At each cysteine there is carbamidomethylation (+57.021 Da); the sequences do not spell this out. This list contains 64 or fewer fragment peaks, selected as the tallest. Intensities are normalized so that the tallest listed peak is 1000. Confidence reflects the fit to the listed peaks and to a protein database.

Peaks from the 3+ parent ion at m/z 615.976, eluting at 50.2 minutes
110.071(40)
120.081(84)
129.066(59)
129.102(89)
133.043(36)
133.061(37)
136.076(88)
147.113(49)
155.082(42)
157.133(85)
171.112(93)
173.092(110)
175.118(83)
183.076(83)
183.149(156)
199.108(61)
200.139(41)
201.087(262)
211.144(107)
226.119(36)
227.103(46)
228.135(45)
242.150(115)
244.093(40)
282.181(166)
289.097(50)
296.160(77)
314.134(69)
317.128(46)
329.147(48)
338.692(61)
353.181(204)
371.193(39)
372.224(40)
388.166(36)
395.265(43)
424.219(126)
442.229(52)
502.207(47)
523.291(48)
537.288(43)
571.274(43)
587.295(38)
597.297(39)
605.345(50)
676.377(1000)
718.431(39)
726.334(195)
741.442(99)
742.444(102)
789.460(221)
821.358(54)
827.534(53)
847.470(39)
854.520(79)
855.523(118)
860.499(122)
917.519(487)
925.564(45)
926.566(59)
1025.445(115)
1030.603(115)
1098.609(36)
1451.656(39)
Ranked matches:
#1 PIAIPTDLGFDENCKR: 80%
Observed mass: 1844.906 Da
What each peak is:
120.081: immonium F
133.043: immonium C(cam)
175.118: y1
183.149: a2
211.144: b2
282.181: b3
395.265: b4
726.334: y12^2
821.358: y6
1025.445: y8
1451.656: y12

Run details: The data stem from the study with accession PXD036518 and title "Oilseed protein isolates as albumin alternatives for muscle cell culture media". Experimental condition: organism: Brassica napus; material: rapeseed protein isolate; extract: alkaline extraction, acid precipitation, soluble at pH 7.2, ultrafiltration 3 kDa. Protease for the digest: trypsin. Data were collected with HCD fragmentation on Orbitrap Exploris 480.